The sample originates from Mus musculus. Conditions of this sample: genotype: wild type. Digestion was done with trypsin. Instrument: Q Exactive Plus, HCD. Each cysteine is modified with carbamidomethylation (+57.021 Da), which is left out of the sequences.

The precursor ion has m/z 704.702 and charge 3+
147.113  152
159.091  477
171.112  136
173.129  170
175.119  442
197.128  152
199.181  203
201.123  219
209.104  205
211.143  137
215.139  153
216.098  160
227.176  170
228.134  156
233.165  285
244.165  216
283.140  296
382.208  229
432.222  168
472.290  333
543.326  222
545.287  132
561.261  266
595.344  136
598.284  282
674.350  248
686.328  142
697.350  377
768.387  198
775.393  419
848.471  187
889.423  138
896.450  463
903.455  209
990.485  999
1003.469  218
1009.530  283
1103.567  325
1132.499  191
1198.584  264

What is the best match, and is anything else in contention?
PGQVSEVAQLISQTLEQER
ID confidence: 0.99
Runners-up: none close

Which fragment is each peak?
y8+ = 990.485 | b9+ = 896.450 | y1+ = 175.119 | y6+ = 775.393 | b7+ = 697.350 | y9+ = 1103.567 | b3+ = 283.140 | b10+ = 1009.530 | b6+ = 598.284 | y4+ = 561.261 | y5+ = 674.350 | b4+ = 382.208 | int IS = 201.123 | y7+ = 903.455 | int LI-CO = 199.181 | b8+ = 768.387 | int LI = 227.176 | int IS-CO = 173.129 | y3+ = 432.222 | int SQ = 216.098 | int QV = 228.134 | int TL = 215.139 | int TL-H2O = 197.128 | int VA = 171.112

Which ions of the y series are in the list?
y1, y3, y4, y5, y6, y7, y8 and y9.

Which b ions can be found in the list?
b3, b4, b6, b7, b8, b9 and b10.

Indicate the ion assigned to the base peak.
That peak, m/z 990.485, is y8+: the last 8 residues (SQTLEQER), charge 1+.

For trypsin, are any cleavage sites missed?
Zero missed sites.